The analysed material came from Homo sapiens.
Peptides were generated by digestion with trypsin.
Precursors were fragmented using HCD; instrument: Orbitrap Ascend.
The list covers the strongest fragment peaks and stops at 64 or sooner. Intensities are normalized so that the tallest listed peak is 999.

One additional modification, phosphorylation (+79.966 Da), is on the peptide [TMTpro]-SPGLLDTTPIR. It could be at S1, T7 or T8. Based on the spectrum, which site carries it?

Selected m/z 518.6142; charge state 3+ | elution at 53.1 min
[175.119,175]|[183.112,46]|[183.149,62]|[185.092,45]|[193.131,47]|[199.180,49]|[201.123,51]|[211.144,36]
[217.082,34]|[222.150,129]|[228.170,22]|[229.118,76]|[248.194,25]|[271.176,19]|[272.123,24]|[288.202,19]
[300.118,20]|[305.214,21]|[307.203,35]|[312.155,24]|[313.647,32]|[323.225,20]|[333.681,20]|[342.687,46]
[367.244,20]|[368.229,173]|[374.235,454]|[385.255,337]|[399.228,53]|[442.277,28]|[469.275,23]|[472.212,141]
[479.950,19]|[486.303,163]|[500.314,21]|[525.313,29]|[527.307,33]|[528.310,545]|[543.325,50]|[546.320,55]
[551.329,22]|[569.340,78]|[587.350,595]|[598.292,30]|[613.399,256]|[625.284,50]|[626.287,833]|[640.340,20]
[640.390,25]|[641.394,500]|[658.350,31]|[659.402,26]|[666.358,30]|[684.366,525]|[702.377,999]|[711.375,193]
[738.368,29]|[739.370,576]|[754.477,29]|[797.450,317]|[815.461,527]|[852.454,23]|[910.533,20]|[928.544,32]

Modification at S1 explains y5 at 587.350, b3 at 626.287 and y6 at 702.377; modification at T7 does not. The ions y5 at 587.350, b3 at 626.287 and y6 at 702.377 fit S1 and not T8. The site is S1: [TMTpro]-S[Phospho]PGLLDTTPIR.

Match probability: 0.99
Peaks accounted for: 175.119 -> y1, 183.149 -> int(PI-CO), 193.131 -> y3++, 201.123 -> int(LD-CO), 211.144 -> int(PI), 217.082 -> int(DT), 229.118 -> int(LD), 271.176 -> y2-NH3, 288.202 -> y2, 305.214 -> intact tag, 342.687 -> y6-H2O++, 367.244 -> y3-H2O, 368.229 -> y3-NH3, 385.255 -> y3, 399.228 -> y7-H2O++, 469.275 -> y4-NH3, 472.212 -> b1, 486.303 -> y4, 528.310 -> b3-H3PO4, 569.340 -> y5-H2O, 587.350 -> y5, 598.292 -> a3, 626.287 -> b3, 641.394 -> b4-H3PO4, 684.366 -> y6-H2O, 702.377 -> y6, 711.375 -> a4, 739.370 -> b4, 754.477 -> b5-H3PO4, 797.450 -> y7-H2O, 815.461 -> y7, 852.454 -> b5, 910.533 -> y8-H2O, 928.544 -> y8